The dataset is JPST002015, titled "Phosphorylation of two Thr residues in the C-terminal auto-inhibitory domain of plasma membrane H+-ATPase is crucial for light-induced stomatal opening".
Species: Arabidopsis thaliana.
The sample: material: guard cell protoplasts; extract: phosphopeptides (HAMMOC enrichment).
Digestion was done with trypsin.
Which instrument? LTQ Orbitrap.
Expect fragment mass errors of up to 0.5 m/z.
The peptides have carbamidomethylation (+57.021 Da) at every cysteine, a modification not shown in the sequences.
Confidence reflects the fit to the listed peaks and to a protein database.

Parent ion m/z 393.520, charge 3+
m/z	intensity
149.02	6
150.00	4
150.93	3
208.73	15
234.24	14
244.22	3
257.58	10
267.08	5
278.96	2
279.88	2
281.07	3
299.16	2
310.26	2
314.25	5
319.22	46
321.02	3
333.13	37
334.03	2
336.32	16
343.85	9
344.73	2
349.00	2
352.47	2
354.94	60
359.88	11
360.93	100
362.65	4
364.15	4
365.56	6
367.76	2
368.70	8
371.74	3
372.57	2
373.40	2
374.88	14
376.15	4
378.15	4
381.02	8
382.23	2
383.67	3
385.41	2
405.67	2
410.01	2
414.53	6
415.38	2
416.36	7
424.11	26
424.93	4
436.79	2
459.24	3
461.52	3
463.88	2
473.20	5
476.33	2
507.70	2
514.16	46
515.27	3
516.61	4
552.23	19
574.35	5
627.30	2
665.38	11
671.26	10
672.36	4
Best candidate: AHVEDIT(ph)VSK, medium; or AHVEDITVS(ph)K, very low
The site of the modification is ambiguous.
Precursor neutral mass: 1177.538 Da
Matched peaks (first sequence): 208.73 is y4-H3PO4(2+), 234.24 is y2, 257.58 is y4(2+), 314.25 is y5(2+), 333.13 is y3 or b6(2+), 360.93 is precursor-H3PO4(3+), 371.74 is y6(2+), 374.88 is b7-H3PO4(2+), 416.36 is y4-H3PO4, 424.11 is b8-H3PO4(2+) or b7(2+), 514.16 is y4, 515.27 is y4+i, 552.23 is b5, 627.30 is y5, 665.38 is b6